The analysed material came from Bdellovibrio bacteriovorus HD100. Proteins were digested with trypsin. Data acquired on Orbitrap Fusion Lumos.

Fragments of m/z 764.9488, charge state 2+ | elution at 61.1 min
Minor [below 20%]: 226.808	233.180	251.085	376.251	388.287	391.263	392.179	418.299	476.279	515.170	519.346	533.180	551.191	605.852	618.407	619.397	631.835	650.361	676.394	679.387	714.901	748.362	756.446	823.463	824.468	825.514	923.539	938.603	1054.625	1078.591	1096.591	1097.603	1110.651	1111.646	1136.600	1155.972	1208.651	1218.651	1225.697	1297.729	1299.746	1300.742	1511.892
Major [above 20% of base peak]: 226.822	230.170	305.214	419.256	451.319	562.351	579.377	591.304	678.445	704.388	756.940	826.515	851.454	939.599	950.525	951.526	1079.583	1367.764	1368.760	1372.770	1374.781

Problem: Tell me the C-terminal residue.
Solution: Lysine, K.

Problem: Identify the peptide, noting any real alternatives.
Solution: [+304.2071]-NGDIFVQK[+304.2071]
Probability: 0.99

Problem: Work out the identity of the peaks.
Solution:
- 451.319: y1+
- 579.377: y2+
- 678.445: y3+
- 825.514: y4+
- 938.603: y5+
- 1110.651: y7+
- 419.256: b1+
- 476.279: b2+
- 591.304: b3+
- 704.388: b4+
- 851.454: b5+
- 950.525: b6+
- 1078.591: b7+
- 562.351: y2-NH3+
- 391.263: a1+
- 676.394: a4+
- 823.463: a5+
- 305.214: intact tag